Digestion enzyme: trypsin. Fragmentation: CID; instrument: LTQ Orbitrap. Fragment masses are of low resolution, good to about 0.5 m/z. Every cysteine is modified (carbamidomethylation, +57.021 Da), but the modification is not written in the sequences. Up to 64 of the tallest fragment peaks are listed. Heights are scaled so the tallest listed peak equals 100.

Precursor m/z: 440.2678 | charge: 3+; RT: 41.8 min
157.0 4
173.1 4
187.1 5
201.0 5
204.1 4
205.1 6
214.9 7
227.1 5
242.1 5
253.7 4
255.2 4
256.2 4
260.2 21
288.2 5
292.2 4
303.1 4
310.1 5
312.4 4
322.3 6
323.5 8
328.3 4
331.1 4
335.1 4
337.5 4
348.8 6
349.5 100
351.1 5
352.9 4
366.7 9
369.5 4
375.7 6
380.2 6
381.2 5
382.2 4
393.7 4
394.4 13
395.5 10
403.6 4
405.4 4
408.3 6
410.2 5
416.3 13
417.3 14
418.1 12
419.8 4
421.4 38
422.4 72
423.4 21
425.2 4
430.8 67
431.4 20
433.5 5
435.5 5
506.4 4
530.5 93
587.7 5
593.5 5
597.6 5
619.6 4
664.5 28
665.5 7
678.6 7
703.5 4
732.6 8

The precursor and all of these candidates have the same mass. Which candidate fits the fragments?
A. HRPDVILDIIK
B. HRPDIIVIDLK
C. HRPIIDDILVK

B: HRPDIIVIDLK. The counts of b and y ions that match are 7 for A, 12 for B and 4 for C.

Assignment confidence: probable
Identified fragments: 260.2 -> y2 | 506.4 -> b4 | 619.6 -> b5 | 732.6 -> b6 | 366.7 -> b6^2 | 416.3 -> b7^2 | 530.5 -> b9^2